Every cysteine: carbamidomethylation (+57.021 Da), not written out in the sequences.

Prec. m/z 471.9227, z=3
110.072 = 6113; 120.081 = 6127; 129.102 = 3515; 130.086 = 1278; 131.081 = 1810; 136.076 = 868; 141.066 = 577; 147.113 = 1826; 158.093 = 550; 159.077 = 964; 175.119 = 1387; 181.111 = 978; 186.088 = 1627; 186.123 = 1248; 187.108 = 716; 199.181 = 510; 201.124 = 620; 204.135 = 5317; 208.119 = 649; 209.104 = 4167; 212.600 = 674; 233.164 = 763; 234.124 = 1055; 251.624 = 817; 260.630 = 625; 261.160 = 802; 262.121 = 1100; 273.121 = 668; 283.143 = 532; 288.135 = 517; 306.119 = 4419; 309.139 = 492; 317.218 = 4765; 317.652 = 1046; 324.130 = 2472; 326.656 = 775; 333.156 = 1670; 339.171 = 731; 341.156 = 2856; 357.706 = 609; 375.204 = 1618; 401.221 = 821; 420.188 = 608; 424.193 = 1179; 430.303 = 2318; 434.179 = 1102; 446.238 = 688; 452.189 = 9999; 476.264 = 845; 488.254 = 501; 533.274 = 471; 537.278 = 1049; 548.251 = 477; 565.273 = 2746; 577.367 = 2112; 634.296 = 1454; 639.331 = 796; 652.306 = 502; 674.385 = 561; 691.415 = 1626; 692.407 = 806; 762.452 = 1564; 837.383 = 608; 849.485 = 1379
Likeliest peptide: HADQLSANFLLGK
Conf.: 99%
Competing matches: none
Mods: none | Mass error: +3.6 ppm | Explained intensity: 86%
Peak annotations: 110.072: immonium H, 120.081: immonium F, 129.102: y1-H2O, 130.086: y1-NH3, 131.081: internal SA-CO, 141.066: internal SA-H2O, 147.113: y1, 158.093: internal AN-CO, 159.077: internal SA, 181.111: a2, 186.088: internal AN, 186.123: y2-H2O, 187.108: y2-NH3, 201.124: internal LS, 204.135: y2, 209.104: b2, 233.164: internal FL-CO, 234.124: internal NF-CO, 261.160: internal FL, 262.121: internal NF, 273.121: internal SAN, 283.143: b5++, 306.119: b3-H2O, 317.218: y3, 317.652: b6-H2O++, 324.130: b3, 326.656: b6++, 333.156: internal ANF, 375.204: internal NFL, 420.188: internal SANF, 424.193: a4, 430.303: y4, 434.179: b4-H2O, 446.238: internal ANFL, 452.189: b4, 537.278: a5, 548.251: b5-NH3, 565.273: b5, 577.367: y5, 634.296: b6-H2O, 652.306: b6, 674.385: y6-NH3, 691.415: y6, 762.452: y7, 837.383: b8, 849.485: y8

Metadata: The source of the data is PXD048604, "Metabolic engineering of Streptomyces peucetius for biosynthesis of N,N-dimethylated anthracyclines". In terms of species, the sample is from Streptomyces peucetius subsp. caesius. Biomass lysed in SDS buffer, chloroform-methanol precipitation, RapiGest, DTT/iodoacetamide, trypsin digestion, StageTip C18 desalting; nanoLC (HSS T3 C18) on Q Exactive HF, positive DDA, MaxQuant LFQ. Digestion was done with trypsin. The peptide ions were fragmented by HCD; the mass spectrometer was Q Exactive HF.